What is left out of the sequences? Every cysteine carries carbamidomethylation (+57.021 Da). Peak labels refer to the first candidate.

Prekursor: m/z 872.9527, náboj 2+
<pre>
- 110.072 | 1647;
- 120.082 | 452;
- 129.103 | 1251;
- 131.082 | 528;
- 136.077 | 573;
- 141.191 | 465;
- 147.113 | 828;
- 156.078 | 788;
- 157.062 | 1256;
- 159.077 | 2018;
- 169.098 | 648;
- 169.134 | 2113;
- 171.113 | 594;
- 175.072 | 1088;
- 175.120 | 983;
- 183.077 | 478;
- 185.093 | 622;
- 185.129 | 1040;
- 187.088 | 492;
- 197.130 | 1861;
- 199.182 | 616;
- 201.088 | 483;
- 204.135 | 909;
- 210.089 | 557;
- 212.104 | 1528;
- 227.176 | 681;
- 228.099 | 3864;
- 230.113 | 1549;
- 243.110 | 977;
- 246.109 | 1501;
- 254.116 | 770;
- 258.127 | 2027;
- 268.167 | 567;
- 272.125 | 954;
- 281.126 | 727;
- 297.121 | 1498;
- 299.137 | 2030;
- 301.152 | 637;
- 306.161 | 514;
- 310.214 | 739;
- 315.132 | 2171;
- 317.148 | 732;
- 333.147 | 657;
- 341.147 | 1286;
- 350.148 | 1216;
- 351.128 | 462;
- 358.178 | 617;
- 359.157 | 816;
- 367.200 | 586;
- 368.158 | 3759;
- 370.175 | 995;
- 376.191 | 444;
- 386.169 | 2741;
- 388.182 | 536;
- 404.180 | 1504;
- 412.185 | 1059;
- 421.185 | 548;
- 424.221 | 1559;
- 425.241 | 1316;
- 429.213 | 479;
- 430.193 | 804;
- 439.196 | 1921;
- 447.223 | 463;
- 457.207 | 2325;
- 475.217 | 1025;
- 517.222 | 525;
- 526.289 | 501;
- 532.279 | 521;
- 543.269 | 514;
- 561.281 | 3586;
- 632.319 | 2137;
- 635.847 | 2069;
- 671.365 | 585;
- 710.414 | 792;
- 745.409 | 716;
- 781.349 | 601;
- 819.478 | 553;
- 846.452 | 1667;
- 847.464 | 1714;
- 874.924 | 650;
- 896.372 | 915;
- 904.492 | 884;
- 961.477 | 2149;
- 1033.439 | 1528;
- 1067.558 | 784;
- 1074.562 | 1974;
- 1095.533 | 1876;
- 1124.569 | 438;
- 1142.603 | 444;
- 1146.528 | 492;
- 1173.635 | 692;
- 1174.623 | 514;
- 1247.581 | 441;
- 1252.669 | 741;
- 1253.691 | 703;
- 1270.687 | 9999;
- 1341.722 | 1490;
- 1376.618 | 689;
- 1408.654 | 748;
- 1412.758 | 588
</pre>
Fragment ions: 147.113 y(1) +K; 204.135 y(2) +G; 367.200 y(3) +Y; 424.221 y(4) +G; 561.281 y(5) +H; 632.319 y(6) +A; 745.409 y(7) +L; 846.452 y(8) +T; 961.477 y(9) +D; 1074.562 y(10) +I; 1173.635 y(11) +V; 1270.687 y(12) +P; 635.847 y(12)(2+); 1341.722 y(13) +A; 671.365 y(13)(2+); 1412.758 y(14) +A; 175.072 b(2) +SS; 246.109 b(3) +A; 404.180 b(5) +SA; 475.217 b(6) +A; 129.103 y(1)-H2O; 1252.669 y(12)-H2O; 157.062 b(2)-H2O; 228.099 b(3)-H2O; 315.132 b(4)-H2O; 386.169 b(5)-H2O; 457.207 b(6)-H2O; 447.223 a(6); 131.082 internal-SA-CO; 159.077 internal-SA; 169.098 internal-AP; 169.134 internal-PV-CO; 185.129 internal-LA; 197.130 internal-PV; 212.104 internal-ASA-H2O; 230.113 internal-ASA; 268.167 internal-APV; 301.152 internal-ASAA; 310.214 internal-PVI; 317.148 internal-SASA; 425.241 internal-PVID; 526.289 internal-PVIDT; 110.072 Imm-H; 136.077 Imm-Y
Peptide: SSASAAPVIDTLAHGYGK
Reliability: high
Mods: none; Calculated monoisotopic mass: 1743.8792 Da; Share of listed intensity explained: 59%; Backbone bonds with an ion: 16 of 17; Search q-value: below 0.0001; From protein: Large ribosomal subunit protein uL15 (RPL28, A0A1D8PSC5); Protein positions: 94-111; Observed mass: 1743.891 Da

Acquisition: The biological material was derived from Candida albicans. The sample: material: isolated mitochondria; extract: FASP trypsin digest. Digestion: trypsin. The instrument was LTQ Orbitrap Elite, and the fragmentation method was HCD.